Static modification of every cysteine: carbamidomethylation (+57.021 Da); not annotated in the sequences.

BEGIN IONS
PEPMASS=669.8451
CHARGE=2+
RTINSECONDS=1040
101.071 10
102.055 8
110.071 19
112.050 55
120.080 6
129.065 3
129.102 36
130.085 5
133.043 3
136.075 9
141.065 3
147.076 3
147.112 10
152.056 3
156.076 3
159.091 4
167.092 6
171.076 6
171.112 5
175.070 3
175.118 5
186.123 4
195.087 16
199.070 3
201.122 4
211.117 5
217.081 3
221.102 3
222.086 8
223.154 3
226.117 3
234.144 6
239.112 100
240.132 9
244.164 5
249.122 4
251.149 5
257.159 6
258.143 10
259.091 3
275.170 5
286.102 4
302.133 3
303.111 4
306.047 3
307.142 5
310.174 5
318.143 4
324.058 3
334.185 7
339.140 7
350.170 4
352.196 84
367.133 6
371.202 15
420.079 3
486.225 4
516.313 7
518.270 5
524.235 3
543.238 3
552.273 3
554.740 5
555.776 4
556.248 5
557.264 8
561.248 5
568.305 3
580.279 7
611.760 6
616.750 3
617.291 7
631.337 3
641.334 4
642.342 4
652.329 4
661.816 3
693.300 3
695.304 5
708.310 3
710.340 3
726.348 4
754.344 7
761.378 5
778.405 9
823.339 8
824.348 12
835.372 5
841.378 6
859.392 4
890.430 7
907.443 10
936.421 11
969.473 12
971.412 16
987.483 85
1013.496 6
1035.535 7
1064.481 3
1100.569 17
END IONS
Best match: THLPGYIADHSK - secure
Modified residues: none; Chemical formula: C60H91N17O18; Precursor mass error: +2.1 ppm; Backbone bonds with an ion: 8 of 11; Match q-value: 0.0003; From protein: Peroxiredoxin-5 (LOC116306146, A0A6P8J1R1); Precursor neutral mass: 1337.676 Da
Interpreted peaks:
ion	m/z
imm H	110.071
y1-H2O+	129.102
y1-NH3+	130.085
imm Y	136.075
y1+	147.112
a2+	211.117
b2-H2O+	221.102
int. HL-CO	223.154
y2+	234.144
b2+	239.112
int. HL	251.149
int. PGY	318.143
b3-H2O+	334.185
b3+	352.196
y3+	371.202
y4+	486.225
y5+	557.264
int. PGYIAD	617.291
y8+	890.430
y9-H2O+	969.473
y9+	987.483
y10+	1100.569

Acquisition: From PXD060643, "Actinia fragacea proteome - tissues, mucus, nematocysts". The sample analysed here came from Actinia fragacea. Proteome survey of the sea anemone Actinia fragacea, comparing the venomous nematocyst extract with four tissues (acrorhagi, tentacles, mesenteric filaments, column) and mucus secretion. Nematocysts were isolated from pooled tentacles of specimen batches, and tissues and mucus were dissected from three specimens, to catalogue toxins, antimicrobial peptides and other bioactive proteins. Experimental condition: extract: SDT buffer protein extract, trypsin digest. Proteins were subjected to digestion with trypsin. MS used: Q Exactive HF.